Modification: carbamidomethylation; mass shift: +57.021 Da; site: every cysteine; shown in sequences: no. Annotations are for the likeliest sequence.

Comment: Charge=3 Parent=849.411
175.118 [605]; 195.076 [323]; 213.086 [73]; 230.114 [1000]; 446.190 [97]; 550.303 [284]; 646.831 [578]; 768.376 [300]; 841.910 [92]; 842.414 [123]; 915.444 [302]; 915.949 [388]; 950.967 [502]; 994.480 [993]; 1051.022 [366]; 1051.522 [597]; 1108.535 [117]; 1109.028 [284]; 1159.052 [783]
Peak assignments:
175.12 y1 +R
550.30 y4 +IFD
1108.54 y9
646.83 y11++ +LA
768.38 y14++ +GAD
841.91 y15++ +F
915.44 y16++ +F
950.97 y17++ +A
994.48 y18++ +S
1051.02 y19++ +L
1159.05 y21++ +TD
230.11 b2 +TQ
446.19 b4 +TD
213.09 b2-NH3
842.41 y15++ isotope
915.95 y16++ isotope
1051.52 y19++ isotope
Sequence: TQTDLSAFFGADLATADRDIFDR
Confidence: confident, 99%
Modifications: none
Formula: C111H168N30O39
Theoretical neutral mass: 2545.2085 Da
Bond coverage: 11 of 22
Species: Caulobacter vibrioides

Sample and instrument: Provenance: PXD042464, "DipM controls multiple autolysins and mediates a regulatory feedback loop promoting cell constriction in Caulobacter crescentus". Species of origin: Caulobacter vibrioides. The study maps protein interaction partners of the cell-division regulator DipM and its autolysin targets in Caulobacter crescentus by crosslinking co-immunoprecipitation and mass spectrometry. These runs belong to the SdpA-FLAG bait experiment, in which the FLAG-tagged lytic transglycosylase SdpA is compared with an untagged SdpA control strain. Recorded for this sample: strain: NA1000 derivative; material: cells; extract: anti-FLAG co-immunoprecipitation after formaldehyde crosslinking. Proteolytic enzyme: trypsin. Mass spectrometer: Q Exactive Plus. Fragmentation method: HCD.